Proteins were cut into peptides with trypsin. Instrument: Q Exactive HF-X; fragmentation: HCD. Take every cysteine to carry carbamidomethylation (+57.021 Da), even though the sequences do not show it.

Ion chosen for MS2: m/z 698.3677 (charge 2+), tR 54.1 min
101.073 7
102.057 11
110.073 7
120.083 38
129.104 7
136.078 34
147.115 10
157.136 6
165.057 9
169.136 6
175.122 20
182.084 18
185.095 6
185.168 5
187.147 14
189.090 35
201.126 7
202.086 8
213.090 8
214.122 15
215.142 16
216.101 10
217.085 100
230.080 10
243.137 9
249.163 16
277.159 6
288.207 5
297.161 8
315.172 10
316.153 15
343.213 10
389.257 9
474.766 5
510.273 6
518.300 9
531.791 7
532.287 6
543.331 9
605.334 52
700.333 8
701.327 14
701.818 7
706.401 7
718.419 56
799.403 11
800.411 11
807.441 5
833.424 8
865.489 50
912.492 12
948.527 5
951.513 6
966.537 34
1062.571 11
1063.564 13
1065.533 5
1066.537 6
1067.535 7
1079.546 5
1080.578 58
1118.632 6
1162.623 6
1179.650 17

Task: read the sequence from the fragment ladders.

Precursor m/z = 698.3677, charge = 2+, neutral mass = 1394.721 Da.

y series from the C-terminal end, starting value H2O + H+ (19.018):
y1 175.122: +156.104 = R
y2 288.207: +113.085 = L/I
y3 389.257: +101.050 = T
y4 518.300: +129.043 = E
y5 605.334: +87.034 = S
y6 718.419: +113.085 = L/I
y7 865.489: +147.070 = F
y8 966.537: +101.048 = T
y9 1080.578: +114.041 = N
y10 1179.650: +99.072 = V
Difference between MH+ and the last y ion: 216.08 = a mass that would fit D + T, or E + S

Beginning at a proton (1.007), read the b ions from the N-terminus:
b2 217.085: +216.078 = a mass that would fit D + T, or E + S
b3 316.153: +99.068 = V

Partial sequence: (216.078 Da)VNTFLSETLR. Any L could be I.

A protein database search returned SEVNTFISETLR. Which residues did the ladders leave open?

SE accounts for the 216.078 gap (calc. 216.075).
Its calculated mass is 1394.704 Da, and the precursor gives 1394.721.

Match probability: 99%
Interpreted peaks: {"102.06": "immonium E", "120.08": "immonium F", "175.12": "y1", "187.15": "internal TL-28", "189.09": "a2", "201.13": "internal IS", "214.12": "internal VN", "215.14": "internal TL", "216.10": "internal NT", "217.09": "b2", "288.21": "y2", "297.16": "internal VNT-18", "315.17": "internal VNT", "316.15": "b3", "389.26": "y3", "474.77": "y8-18^2+", "518.30": "y4", "531.79": "y9-18^2+", "532.29": "y9-17^2+", "605.33": "y5", "718.42": "y6", "865.49": "y7", "948.53": "y8-18", "966.54": "y8", "1062.57": "y9-18", "1063.56": "y9-17", "1080.58": "y9", "1162.62": "y10-17", "1179.65": "y10"}